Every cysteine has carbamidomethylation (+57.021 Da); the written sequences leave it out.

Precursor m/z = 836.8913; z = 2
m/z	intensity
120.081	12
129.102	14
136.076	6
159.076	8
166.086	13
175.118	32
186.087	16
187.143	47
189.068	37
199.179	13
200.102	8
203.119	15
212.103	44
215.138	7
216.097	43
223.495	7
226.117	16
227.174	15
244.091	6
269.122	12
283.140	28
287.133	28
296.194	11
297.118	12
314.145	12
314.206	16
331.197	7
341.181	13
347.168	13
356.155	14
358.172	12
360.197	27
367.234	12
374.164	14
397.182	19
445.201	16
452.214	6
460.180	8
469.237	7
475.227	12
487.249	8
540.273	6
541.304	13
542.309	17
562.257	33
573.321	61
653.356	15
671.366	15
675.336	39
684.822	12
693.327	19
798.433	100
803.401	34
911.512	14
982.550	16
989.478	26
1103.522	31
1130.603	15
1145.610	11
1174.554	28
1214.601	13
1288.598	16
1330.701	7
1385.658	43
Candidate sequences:
* MGVPNANWQLSDANR: 99%
Modified residues: none | Molecular formula: C70H109N23O23S | Calculated monoisotopic mass: 1671.7787 Da | Precursor error: -6.4 ppm | Share of listed intensity explained: 35% | Backbone bonds with an ion: 12 of 14 | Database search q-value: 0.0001 | Protein match: Phosphatidylinositol-3,5-bisphosphate 3-phosphatase MTMR6 (Mtmr6, Q8VE11) | Taxon: Mus musculus | Observed mass: 1671.768 Da
Fragment assignments: 175.118 (y1), 189.068 (b2), 283.140 (PNA internal), 360.197 (y3), 397.182 (PNAN internal), 475.227 (y4), 562.257 (y5), 675.336 (y6), 684.822 (y12-17^2), 693.327 (y12^2), 803.401 (y7), 989.478 (y8), 1103.522 (y9), 1174.554 (y10), 1288.598 (y11), 1385.658 (y12)

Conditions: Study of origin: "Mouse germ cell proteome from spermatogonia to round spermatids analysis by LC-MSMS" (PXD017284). Material from Mus musculus was analysed. Sample details: material: male germ cells; fraction: fraction 3. For digestion, trypsin was used. Fragmentation was carried out by HCD, with Q Exactive HF as the instrument.